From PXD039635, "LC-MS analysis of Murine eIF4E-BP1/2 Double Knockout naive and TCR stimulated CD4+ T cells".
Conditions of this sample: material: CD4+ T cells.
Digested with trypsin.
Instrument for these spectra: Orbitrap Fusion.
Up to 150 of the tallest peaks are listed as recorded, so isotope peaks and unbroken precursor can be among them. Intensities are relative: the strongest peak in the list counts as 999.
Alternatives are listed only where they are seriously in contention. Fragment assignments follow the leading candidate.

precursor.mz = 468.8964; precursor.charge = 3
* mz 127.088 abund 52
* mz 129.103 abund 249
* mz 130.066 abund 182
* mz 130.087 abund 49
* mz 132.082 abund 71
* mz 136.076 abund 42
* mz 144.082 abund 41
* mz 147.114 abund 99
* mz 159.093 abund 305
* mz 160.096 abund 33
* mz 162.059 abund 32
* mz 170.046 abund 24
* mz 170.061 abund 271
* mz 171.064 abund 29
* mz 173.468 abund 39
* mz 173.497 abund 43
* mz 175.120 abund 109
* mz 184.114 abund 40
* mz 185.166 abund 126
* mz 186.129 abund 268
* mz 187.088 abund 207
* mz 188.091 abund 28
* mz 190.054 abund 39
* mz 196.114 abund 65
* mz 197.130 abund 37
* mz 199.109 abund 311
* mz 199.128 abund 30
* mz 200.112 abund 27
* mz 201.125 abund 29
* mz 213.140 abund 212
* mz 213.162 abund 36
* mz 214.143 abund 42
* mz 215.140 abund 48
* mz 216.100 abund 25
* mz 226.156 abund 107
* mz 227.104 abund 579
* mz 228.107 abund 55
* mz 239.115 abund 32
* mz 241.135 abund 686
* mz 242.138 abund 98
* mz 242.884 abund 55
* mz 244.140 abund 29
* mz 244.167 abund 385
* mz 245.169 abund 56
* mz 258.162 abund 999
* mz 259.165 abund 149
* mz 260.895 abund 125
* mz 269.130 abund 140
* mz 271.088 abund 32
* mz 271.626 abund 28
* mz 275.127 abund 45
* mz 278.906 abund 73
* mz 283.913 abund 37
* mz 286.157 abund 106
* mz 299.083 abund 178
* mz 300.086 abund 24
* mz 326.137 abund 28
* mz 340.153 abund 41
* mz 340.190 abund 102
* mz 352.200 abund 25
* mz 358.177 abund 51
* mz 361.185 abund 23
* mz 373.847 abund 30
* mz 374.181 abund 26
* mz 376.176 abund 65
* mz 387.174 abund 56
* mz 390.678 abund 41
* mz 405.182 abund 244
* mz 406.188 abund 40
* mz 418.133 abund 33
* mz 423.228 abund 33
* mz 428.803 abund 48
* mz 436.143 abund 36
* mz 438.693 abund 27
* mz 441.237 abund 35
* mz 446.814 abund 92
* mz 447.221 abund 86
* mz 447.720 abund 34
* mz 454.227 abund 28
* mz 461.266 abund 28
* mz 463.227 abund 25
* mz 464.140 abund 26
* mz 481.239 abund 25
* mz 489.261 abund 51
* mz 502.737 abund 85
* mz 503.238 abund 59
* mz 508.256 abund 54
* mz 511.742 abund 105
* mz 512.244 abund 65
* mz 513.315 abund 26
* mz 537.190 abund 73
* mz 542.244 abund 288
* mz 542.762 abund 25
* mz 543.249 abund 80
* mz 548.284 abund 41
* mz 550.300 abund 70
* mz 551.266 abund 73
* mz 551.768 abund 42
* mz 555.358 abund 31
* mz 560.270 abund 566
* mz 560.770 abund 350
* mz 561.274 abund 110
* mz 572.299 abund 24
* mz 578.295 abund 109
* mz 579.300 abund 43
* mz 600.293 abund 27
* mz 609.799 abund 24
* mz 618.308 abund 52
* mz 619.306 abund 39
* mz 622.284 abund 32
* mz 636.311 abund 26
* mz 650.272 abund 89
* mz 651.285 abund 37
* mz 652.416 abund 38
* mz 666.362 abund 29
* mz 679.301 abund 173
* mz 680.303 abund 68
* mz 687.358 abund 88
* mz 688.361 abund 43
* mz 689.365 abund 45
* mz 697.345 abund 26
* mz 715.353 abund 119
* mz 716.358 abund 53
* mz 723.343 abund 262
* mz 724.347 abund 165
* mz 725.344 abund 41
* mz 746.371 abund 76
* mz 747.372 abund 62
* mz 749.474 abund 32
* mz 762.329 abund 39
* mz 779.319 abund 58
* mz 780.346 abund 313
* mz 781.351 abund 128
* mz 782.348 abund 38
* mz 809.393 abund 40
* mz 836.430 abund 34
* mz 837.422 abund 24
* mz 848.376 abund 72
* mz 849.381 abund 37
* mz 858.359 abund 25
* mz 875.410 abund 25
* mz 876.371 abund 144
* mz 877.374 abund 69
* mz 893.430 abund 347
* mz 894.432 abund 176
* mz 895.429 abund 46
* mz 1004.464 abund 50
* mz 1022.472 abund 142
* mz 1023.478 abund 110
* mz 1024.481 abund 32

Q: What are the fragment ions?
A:
y1 +K: 147.11
y2 +P: 244.17
y3 +C[+58.0055]: 405.18
y4 +H: 542.24
y4++: 271.63
y5 +H: 679.30
y5++: 340.15
y6 +T: 780.35
y6++: 390.68
y7 +I: 893.43
y7++: 447.22
y8 +E: 1022.47
y8++: 511.74
y9++ +P: 560.27
y9+++: 373.85
y10++ +V: 609.80
b2 +WV: 286.16
y1-H2O: 129.10
y1-NH3: 130.09
y2-H2O: 226.16
y3-H2O: 387.17
y8-H2O: 1004.46
y8-H2O++: 502.74
y9-H2O++: 551.27
a2: 258.16
p-NH3+++: 463.23
PEI internal: 340.19
ITH internal: 352.20
THH internal: 376.18
HHC[+58.0055] internal: 436.14
PEIT internal: 441.24
ITHH internal: 489.26
THHC[+58.0055] internal: 537.19
PEITH internal: 578.30
PEITHH internal: 715.35
imm. W: 159.09
imm. W 13C: 160.10
y2 13C: 245.17
a2 13C: 259.17
y9+++ 13C: 374.18
y3 13C: 406.19
y7++ 13C: 447.72
y8-H2O++ 13C: 503.24
y8++ 13C: 512.24
y4 13C: 543.25
y9-H2O++ 13C: 551.77
y9++ 13C: 560.77
y9++ 13C2: 561.27
PEITH internal 13C: 579.30
y5 13C: 680.30
PEITHH internal 13C: 716.36
y6 13C: 781.35
y6 13C2: 782.35
y7 13C: 894.43
y7 13C2: 895.43
y8 13C: 1023.48
y8 13C2: 1024.48

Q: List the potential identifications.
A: WVPEITHHC[+58.0055]PK
Assignment confidence: 99%